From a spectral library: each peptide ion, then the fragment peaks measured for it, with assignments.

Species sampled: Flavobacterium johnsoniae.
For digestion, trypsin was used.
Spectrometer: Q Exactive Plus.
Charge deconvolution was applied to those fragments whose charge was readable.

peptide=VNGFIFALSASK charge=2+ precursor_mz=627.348
723.402: 100 (y7)
836.485: 58 (y8)
135.080: 52
373.186: 43
120.081: 42 (imm F)
214.118: 34 (b2)
1040.574: 34 (y10)
196.032: 32
659.195: 28
392.213: 26 (y4)
576.336: 23 (y6)
271.140: 21 (b3)
165.076: 20
194.034: 19
136.075: 16
505.297: 16 (y5)
329.155: 15
319.140: 15 (int NGF)
129.055: 15
1154.614: 15 (y11)
129.102: 14 (y1-H2O)
169.097: 14
197.092: 13 (b2-NH3)
147.065: 13
147.113: 12 (y1)
983.564: 12 (y9)
119.086: 11
361.063: 10
187.108: 10
391.057: 10
390.212: 9
234.145: 9 (y2)
1041.561: 8
263.069: 8
186.123: 8 (a2)
110.071: 7
193.535: 7
305.180: 7 (y3)
253.128: 7 (b3-H2O)
117.102: 7
415.198: 7
284.103: 7
261.158: 7 (int FI)
172.072: 7 (int NG)
107.086: 7
1235.672: 7
521.132: 6
372.203: 6
159.091: 6
204.134: 5
130.086: 5 (y1-NH3)
321.131: 5
472.253: 5
1119.574: 5
157.133: 5
102.055: 5
621.246: 5
97.838: 5
456.156: 5
175.119: 5
318.181: 5 (int GFI)
195.032: 4
299.148: 4
233.164: 4 (int FI-CO)
Certainty: near certain, 99%

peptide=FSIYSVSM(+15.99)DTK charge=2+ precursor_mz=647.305
783.355: 100 (y7)
215.140: 95
946.419: 89 (y8)
136.076: 79 (imm Y)
1697.789: 62
243.134: 47
850.414: 46
1050.522: 40
235.108: 31 (b2)
147.113: 28 (y1)
159.092: 26
882.417: 26 (y8-CH4SO)
597.257: 24 (y5)
330.181: 23 (b3-H2O)
207.113: 23 (a2)
774.415: 21
202.119: 20
765.356: 20 (y7-H2O)
850.901: 19
138.091: 19
1059.505: 19 (y9)
214.071: 19
232.082: 18
138.055: 18
249.160: 17
768.390: 17
217.098: 17 (b2-H2O)
278.113: 17
768.871: 17
1146.543: 16 (y10)
230.114: 16
711.852: 16
430.230: 15
840.893: 15
719.358: 15 (y7-CH4SO)
175.119: 14
348.193: 14 (b3)
1064.600: 14
696.329: 14 (y6)
798.027: 14
155.034: 13
759.361: 13
156.077: 13
935.487: 13
173.092: 13
228.134: 12
767.871: 12
724.399: 11
689.385: 11
448.238: 11
434.224: 11
343.196: 11
796.454: 10
639.320: 10
248.160: 10 (y2)
167.093: 9
877.372: 9
202.083: 9
249.125: 8
710.844: 8
636.627: 8
906.425: 8
937.507: 8
204.134: 8
Certainty: near certain, 99%